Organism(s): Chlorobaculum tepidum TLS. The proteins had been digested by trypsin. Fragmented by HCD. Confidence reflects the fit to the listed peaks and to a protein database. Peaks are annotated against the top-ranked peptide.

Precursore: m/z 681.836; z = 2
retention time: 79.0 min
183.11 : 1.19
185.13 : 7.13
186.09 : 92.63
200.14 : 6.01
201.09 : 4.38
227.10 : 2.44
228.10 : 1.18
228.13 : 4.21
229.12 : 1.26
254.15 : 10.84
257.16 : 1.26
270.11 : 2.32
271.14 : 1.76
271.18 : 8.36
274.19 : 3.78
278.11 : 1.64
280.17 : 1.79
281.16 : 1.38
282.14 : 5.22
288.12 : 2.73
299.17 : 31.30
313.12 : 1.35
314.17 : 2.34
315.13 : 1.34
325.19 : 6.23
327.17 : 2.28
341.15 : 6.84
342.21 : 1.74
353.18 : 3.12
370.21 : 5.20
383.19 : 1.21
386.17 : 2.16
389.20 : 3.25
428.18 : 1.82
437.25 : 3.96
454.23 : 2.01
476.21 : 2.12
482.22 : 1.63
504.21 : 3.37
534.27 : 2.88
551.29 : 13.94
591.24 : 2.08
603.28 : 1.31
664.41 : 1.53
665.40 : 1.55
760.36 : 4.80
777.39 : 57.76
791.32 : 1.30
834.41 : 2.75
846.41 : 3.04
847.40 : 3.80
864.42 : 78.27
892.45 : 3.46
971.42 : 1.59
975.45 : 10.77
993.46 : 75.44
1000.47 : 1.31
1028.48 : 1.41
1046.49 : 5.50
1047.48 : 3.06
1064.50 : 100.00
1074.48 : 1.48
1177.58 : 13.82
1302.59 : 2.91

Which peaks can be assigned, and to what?
185.13	internal-IA
186.09	b2
200.14	internal-NI-CO
201.09	internal-AE
227.10	internal-PE
228.13	internal-NI
257.16	y2-NH3
270.11	internal-AES-H2O
271.18	a3
274.19	y2
278.11	internal-NY
281.16	b3-H2O
282.14	b3-NH3
288.12	internal-AES
299.17	b3
314.17	internal-IAE
341.15	internal-PEN
342.21	a4
353.18	b4-NH3
370.21	b4
389.20	y6++
428.18	internal-SPEN
437.25	y3
482.22	b5-NH3
504.21	internal-PENY
534.27	y4-NH3
551.29	y4
603.28	internal-PENYV
760.36	y6-NH3
777.39	y6
846.41	y7-H2O
847.40	y7-NH3
864.42	y7
975.45	y8-H2O
993.46	y8
1046.49	y9-H2O
1047.48	y9-NH3
1064.50	y9
1177.58	y10

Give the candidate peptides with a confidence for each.
ANIAESPENYVR
Match probability: 0.99